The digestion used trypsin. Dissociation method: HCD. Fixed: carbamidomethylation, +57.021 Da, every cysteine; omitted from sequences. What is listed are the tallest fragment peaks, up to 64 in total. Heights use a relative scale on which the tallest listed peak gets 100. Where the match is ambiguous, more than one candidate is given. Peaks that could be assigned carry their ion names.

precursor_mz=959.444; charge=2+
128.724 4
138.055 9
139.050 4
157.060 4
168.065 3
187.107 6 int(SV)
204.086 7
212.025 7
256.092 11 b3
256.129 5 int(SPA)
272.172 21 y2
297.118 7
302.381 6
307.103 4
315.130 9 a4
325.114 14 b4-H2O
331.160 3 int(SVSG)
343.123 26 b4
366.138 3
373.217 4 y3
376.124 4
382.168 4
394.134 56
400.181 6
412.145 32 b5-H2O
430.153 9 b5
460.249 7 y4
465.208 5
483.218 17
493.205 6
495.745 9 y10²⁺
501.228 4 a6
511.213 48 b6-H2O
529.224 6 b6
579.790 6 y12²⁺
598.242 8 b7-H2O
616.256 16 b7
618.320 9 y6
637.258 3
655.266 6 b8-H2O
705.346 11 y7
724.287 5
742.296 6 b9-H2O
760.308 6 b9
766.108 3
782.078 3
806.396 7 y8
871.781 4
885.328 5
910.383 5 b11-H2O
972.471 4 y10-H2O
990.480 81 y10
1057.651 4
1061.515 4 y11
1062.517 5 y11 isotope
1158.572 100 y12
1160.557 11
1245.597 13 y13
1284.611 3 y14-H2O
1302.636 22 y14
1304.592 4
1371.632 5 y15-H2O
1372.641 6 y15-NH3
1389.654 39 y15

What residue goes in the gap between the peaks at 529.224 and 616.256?
With a residue mass of 87.032, serine (S) matches the gap of 87.032.

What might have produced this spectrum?
(pyro)-QGSSSVSGSPAPSTSGTSTPR (very high)